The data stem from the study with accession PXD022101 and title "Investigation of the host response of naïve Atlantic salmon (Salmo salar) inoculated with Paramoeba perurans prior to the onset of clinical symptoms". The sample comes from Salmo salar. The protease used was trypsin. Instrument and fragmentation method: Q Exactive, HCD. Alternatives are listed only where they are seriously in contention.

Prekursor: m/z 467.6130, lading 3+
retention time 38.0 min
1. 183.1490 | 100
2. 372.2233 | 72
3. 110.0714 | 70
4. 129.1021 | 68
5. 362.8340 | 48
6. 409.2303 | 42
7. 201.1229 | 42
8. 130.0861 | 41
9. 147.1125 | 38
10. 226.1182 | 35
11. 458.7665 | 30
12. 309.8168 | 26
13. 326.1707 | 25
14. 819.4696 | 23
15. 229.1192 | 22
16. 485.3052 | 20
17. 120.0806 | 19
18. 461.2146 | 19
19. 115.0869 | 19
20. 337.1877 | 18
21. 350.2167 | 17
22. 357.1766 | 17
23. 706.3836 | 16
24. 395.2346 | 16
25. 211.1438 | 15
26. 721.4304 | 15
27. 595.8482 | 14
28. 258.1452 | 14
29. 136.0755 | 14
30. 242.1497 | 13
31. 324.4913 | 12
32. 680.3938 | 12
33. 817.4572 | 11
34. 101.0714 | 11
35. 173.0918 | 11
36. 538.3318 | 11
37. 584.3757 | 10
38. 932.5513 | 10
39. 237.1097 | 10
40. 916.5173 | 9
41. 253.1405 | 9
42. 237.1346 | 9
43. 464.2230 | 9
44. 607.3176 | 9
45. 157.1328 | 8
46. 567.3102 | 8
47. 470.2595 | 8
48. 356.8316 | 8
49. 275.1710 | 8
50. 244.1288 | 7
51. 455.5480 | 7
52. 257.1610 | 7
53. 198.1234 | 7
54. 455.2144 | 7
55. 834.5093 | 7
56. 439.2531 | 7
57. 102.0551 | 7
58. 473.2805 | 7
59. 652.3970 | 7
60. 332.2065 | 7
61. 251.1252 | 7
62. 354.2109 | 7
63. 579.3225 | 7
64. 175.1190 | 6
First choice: PLDIQLHVLPQK, 99%
Formula: C65H109N17O17; Intensity explained: 71%; Bond coverage: 11 of 11; From protein: Leucine-rich repeat-containing protein DDB_G0290503 isoform X1 (LOC106569441, A0ABM3CUI0); Organism: Salmo salar; Precursor neutral mass: 1399.817 Da; Residues the ladder does not order: none
Fragment annotation: 101.0714 = Q immonium, 110.0714 = H immonium, 129.1021 = y1-H2O, 130.0861 = y1-NH3, 147.1125 = y1, 183.1490 = a2, 198.1234 = int PQ-CO, 201.1229 = int LD-CO, 211.1438 = b2, 226.1182 = int PQ, 229.1192 = int LD, 237.1346 = int HV, 242.1497 = int IQ, 257.1610 = y2-H2O, 258.1452 = y2-NH3, 275.1710 = y2, 326.1707 = b3, 350.2167 = int LHV, 354.2109 = y3-H2O, 357.1766 = int DIQ, 372.2233 = y3, 409.2303 = b7²⁺, 439.2531 = b4, 458.7665 = b8²⁺, 470.2595 = int LDIQ, 473.2805 = y8-NH3²⁺, 485.3052 = y4, 538.3318 = y9²⁺, 567.3102 = b5, 584.3757 = y5, 595.8482 = y10²⁺, 652.3970 = y11²⁺, 680.3938 = b6, 721.4304 = y6, 817.4572 = b7, 834.5093 = y7, 916.5173 = b8